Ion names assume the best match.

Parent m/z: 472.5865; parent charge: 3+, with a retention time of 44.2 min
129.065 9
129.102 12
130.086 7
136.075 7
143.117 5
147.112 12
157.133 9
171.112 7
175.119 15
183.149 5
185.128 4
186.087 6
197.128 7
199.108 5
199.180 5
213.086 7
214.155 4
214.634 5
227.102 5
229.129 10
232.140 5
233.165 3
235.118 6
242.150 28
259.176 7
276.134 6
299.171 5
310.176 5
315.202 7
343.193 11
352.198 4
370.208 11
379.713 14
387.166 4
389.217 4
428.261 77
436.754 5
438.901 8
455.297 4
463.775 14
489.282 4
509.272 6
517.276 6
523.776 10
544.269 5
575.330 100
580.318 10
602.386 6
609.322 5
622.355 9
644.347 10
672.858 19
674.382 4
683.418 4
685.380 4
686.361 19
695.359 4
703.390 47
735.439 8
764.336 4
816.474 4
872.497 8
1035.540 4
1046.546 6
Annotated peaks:
| m/z | ion |
|---|---|
| 147.112 | y1 +K |
| 310.176 | y2 +Y |
| 509.272 | y5 +GAA |
| 622.355 | y6 +L |
| 735.439 | y7 +I |
| 872.497 | y8 +H |
| 436.754 | y8++ |
| 1046.546 | y9 +C[Propionamide] |
| 523.776 | y9++ |
| 580.318 | y10++ +L |
| 644.347 | y12++ +GA |
| 672.858 | y13++ +G |
| 129.065 | b2 +AG |
| 186.087 | b3 +G |
| 370.208 | b5 +AL |
| 1035.540 | b11 |
| 129.102 | y1-H2O |
| 130.086 | y1-NH3 |
| 352.198 | b5-H2O |
| 242.150 | internal GAL |
| 299.171 | internal GGAL |
| 136.075 | imm Y |
Peptide matches:
  AGGALC[Propionamide]HILGAAYK | 90%
Modified residues: propionamide on C6
Monoisotopic mass: 1414.7391 Da
Error: -1.0 ppm
Explained intensity: 30%
Backbone bonds with an ion: 12 of 13
Protein match: SWI/SNF complex subunit SMARCC1 (SMARCC1, Q92922)
Location: 114-127
Protein's organism: Homo sapiens
Precursor neutral mass: 1414.738 Da
Order taken from the database: G10-A11

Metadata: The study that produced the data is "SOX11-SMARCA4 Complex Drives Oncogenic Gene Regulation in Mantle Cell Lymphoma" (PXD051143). Sample origin: Homo sapiens. Proteolysis: trypsin. Instrument used: Orbitrap Fusion Lumos. Fragmentation used: HCD.